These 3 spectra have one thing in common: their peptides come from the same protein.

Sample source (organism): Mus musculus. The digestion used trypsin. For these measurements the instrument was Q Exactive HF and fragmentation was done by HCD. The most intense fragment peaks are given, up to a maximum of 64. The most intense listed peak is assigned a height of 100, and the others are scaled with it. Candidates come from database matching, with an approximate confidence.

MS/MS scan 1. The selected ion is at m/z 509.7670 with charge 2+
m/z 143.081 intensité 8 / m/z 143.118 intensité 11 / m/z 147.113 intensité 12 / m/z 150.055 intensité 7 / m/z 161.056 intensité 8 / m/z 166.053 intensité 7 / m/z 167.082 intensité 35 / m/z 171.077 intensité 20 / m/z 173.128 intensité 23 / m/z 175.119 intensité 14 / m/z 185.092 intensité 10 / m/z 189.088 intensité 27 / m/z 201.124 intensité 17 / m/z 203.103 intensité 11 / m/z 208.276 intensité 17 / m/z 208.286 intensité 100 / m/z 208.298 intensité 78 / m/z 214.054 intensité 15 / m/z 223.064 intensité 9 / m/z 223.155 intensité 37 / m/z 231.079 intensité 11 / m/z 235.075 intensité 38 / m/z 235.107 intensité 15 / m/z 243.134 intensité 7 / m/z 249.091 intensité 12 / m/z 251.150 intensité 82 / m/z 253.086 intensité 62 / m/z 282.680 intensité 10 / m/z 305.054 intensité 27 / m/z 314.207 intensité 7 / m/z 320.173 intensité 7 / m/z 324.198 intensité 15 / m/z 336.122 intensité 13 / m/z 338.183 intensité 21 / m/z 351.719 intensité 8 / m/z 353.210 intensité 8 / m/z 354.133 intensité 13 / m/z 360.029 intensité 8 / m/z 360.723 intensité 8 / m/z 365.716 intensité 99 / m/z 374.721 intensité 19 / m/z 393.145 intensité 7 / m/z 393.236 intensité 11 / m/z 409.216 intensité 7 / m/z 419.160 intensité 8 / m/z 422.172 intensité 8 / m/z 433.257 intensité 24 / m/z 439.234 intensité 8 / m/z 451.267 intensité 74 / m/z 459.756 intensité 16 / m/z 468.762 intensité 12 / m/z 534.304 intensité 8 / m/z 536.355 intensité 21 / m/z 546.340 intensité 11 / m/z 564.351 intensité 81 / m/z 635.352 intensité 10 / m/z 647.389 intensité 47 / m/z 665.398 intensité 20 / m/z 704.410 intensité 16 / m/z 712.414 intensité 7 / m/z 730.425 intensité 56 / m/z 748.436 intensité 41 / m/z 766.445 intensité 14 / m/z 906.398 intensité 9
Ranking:
1. HLSLLTTM(ox)S (0.99)
Ion assignments:
253.09 y2+
354.13 y3+
251.15 b2+
338.18 b3+
451.27 b4+
564.35 b5+
282.68 b5++
665.40 b6+
766.45 b7+
189.09 y2-CH4SO+
235.08 y2-H2O+
336.12 y3-H2O+
320.17 b3-H2O+
433.26 b4-H2O+
546.34 b5-H2O+
647.39 b6-H2O+
324.20 b6-H2O++
748.44 b7-H2O+
374.72 b7-H2O++
223.16 a2+
536.36 a5+
173.13 int LS-CO
185.09 int TT-H2O
201.12 int LS
203.10 int TT
231.08 int TM(ox)-H2O
249.09 int TM(ox)
314.21 int LSL

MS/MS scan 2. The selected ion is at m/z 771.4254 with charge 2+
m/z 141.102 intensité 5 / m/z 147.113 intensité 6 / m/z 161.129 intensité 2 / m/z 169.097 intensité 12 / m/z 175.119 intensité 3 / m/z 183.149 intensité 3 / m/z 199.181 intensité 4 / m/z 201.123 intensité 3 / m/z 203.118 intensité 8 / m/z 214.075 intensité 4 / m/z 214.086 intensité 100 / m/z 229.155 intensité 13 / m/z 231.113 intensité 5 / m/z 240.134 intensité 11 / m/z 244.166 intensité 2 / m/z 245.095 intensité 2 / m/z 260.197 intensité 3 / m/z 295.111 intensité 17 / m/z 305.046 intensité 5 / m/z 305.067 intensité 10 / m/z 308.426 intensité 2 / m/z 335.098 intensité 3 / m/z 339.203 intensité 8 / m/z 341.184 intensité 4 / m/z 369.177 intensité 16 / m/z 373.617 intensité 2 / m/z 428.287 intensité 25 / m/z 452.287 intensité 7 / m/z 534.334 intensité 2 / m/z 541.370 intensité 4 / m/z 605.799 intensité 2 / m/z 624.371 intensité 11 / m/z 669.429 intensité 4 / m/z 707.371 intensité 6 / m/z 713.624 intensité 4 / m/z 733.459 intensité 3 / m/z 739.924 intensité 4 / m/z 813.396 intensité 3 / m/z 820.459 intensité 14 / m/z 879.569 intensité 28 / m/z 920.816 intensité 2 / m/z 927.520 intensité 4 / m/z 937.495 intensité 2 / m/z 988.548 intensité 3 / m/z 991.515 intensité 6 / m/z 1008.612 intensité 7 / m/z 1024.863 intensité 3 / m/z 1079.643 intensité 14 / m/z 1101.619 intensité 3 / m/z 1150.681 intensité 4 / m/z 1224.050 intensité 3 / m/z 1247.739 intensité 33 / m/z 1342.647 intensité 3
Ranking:
1. FM(ox)PAAEPLQLPAIK (0.99)
Ion assignments:
147.11 y1+
260.20 y2+
428.29 y4+
541.37 y5+
669.43 y6+
879.57 y8+
1008.61 y9+
1079.64 y10+
1150.68 y11+
1247.74 y12+
624.37 y12++
295.11 b2+
231.11 b2-CH4SO+
240.13 int PAA
339.20 int PLQ
369.18 int PAAE
452.29 int PLQL

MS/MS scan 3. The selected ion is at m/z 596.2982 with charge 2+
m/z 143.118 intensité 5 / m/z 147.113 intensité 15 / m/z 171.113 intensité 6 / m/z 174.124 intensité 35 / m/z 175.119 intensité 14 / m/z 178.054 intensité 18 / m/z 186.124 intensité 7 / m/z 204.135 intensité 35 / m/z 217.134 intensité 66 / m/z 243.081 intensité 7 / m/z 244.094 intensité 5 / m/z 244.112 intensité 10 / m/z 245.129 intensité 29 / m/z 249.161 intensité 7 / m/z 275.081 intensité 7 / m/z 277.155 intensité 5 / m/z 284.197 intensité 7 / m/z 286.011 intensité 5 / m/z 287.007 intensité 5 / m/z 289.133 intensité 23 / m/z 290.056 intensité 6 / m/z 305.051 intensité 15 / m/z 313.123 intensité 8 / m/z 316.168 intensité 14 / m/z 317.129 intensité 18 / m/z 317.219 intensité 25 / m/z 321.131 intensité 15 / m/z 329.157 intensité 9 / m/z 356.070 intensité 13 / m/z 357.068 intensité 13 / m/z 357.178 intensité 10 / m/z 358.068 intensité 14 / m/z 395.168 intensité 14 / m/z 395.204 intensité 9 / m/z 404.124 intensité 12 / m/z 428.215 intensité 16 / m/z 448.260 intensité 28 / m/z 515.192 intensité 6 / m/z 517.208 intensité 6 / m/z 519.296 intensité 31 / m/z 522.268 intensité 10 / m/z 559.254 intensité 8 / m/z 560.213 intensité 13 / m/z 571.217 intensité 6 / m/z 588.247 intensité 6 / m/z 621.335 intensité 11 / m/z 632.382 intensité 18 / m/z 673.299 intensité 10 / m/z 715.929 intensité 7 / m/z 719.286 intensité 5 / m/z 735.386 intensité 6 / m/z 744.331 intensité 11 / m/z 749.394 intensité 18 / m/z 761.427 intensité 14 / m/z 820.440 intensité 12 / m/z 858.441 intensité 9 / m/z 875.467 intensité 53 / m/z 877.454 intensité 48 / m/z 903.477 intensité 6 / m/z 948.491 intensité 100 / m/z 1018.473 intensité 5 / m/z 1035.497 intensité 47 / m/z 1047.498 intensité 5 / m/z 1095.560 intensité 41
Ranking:
1. (cam)-VC(cam)NELAMLGK (0.85)
Ion assignments:
147.11 y1+
204.14 y2+
317.22 y3+
448.26 y4+
519.30 y5+
632.38 y6+
761.43 y7+
875.47 y8+
1035.50 y9+
317.13 b2+
560.21 b4+
673.30 b5+
744.33 b6+
186.12 y2-H2O+
858.44 y8-NH3+
1018.47 y9-NH3+
289.13 a2+
316.17 int LAM
357.18 int NEL
404.12 int C(cam)NE
428.22 int NELA
517.21 int C(cam)NEL

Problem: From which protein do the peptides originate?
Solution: Vitamin D-binding protein (Gc, P21614).

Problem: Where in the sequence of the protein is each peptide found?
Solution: VCNELAMLGK (28-37), HLSLLTTMS (208-216), FMPAAEPLQLPAIK (314-327).

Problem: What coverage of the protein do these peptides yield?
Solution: Covered: 33 of 476 residues = 7%.